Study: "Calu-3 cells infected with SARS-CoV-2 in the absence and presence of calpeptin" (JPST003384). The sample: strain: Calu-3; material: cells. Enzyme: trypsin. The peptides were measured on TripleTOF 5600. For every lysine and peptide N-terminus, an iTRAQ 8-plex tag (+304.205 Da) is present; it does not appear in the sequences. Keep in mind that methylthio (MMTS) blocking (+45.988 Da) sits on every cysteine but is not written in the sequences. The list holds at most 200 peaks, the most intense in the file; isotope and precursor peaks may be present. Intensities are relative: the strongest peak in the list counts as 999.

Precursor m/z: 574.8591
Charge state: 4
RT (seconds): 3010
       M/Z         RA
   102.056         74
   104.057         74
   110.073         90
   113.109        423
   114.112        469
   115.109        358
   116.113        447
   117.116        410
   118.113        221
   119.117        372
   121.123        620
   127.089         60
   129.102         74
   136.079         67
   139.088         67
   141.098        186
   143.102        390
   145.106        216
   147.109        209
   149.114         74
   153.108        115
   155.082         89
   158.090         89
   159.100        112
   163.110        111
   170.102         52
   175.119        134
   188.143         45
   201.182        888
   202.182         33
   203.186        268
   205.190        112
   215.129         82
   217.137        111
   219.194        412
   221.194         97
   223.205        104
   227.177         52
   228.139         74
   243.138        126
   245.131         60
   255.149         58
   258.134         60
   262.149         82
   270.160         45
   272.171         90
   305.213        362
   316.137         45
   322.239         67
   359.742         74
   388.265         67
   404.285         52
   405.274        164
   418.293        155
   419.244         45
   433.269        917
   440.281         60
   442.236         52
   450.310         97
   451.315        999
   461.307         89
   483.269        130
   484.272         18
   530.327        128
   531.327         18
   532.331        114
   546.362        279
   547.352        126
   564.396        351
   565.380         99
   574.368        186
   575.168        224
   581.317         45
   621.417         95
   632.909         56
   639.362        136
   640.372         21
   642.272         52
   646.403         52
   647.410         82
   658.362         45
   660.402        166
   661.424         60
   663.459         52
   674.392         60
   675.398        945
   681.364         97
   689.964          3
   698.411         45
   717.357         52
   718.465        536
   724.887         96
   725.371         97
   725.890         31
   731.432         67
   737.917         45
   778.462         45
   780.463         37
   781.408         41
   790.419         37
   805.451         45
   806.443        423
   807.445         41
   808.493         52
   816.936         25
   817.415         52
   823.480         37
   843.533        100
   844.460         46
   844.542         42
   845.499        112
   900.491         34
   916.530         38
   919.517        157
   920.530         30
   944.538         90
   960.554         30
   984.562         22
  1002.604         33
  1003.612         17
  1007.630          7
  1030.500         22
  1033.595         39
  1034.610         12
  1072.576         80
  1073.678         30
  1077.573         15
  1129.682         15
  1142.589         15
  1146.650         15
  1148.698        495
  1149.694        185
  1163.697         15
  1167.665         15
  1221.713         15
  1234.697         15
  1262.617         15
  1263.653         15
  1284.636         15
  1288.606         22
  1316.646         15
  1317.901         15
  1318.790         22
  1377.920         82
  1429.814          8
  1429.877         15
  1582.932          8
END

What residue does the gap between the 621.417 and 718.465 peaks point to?
The residue mass of proline (P) is 97.053, which matches the gap of 97.048.

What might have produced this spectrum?
QLEMILNKPGLK
P(correct): 0.99
Alternative assignments: nothing close

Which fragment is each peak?
y1 451.315
y2 564.396
y3 621.417
y4 718.465
y4^2 359.742
y6^2 632.909
y7 1377.920
b1 433.269
b2 546.362
b3 675.398
b4 806.443
b5 919.517
b7 1146.650
b3-NH3 658.362
a1 405.274
a3 647.410
intact tag 305.213
reporter 113.109
reporter 114.112
reporter 115.109
reporter 116.113
reporter 117.116
reporter 118.113
reporter 119.117
b4 isotope 807.445